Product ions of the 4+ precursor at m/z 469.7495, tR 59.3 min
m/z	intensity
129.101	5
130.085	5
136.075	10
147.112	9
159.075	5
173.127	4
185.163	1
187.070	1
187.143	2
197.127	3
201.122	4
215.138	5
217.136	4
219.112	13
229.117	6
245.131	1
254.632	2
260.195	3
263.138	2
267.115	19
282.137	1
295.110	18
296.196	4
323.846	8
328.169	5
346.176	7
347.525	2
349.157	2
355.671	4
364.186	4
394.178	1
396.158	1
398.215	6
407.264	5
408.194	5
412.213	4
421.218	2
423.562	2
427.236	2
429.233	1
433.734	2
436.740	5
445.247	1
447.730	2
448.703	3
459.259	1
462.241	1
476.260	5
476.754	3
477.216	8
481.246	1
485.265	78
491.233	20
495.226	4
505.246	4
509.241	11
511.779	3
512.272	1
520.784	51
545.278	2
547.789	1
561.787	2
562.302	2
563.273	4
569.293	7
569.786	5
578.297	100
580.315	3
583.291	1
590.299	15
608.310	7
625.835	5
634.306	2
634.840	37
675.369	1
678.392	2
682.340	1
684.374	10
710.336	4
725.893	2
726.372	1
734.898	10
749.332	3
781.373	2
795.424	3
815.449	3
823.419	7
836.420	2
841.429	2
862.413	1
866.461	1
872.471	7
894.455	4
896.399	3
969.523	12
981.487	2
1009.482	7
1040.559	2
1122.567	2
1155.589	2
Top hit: YMITVIDAPGHRDFIK
Estimated confidence: 0.99
Also possible: none in contention
Modifications: none | Chemical formula: C86H134N22O23S | Theoretical neutral mass: 1874.9713 Da | Error: -1.3 ppm | Order not shown by the fragments: Y1-M2, R12-D13
Fragment annotation: 578.297: y10 2+ | 485.265: y8 2+ | 520.784: y9 2+ | 634.840: y11 2+ | 491.233: b4-H2O | 267.115: a2 | 295.110: b2 | 590.299: b5-H2O | 969.523: y8 | 509.241: b4 | 136.075: imm(Y) | 734.898: y13 2+ | 684.374: y12 2+ | 147.112: y1 | 323.846: y8 3+ | 346.176: int(MIT) | 608.310: b5 | 872.471: y7 | 569.293: y10-H2O 2+ | 229.117: int(ID) | 476.260: y8-H2O 2+ | 130.085: y1-NH3 | 129.101: y1-H2O | 328.169: int(MIT-H2O) | 408.194: b3 | 436.740: y7 2+ | 407.264: y3 | 159.075: int(DA-CO) | 569.786: y10-NH3 2+ | 625.835: y11-H2O 2+ | 215.138: int(IT) | 173.127: int(TV-CO) | 201.122: int(TV) | 710.336: int(PGHRDF) | 217.136: int(MI-CO) | 511.779: y9-H2O 2+ | 476.754: y8-NH3 2+ | 580.315: a5 | 260.195: y2 | 197.127: int(IT-H2O) | 815.449: y6 | 423.562: y11 3+ | 187.143: int(IT-CO) | 678.392: y5 | 347.525: y9 3+ | 725.893: y13-H2O 2+ | 1155.589: y10 | 1040.559: y9 | 836.420: b7 | 512.272: y9-NH3 2+ | 187.070: int(DA) | 675.369: y12-H2O 2+ | 245.131: int(MI) | 481.246: a4 | 445.247: int(MITV) | 429.233: int(TVID)

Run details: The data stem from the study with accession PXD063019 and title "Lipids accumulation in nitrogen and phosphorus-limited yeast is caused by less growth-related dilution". Species in the dataset: Yarrowia lipolytica and Rhodotorula toruloides. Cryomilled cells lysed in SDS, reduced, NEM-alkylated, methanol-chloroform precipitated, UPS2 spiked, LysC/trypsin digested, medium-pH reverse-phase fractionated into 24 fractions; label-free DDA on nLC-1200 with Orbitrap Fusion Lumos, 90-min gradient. Experimental condition: strain: IFO0880; material: cells; method: label-free data-dependent acquisition, Orbitrap Fusion Lumos. Enzyme: trypsin. MS/MS fragmentation: HCD.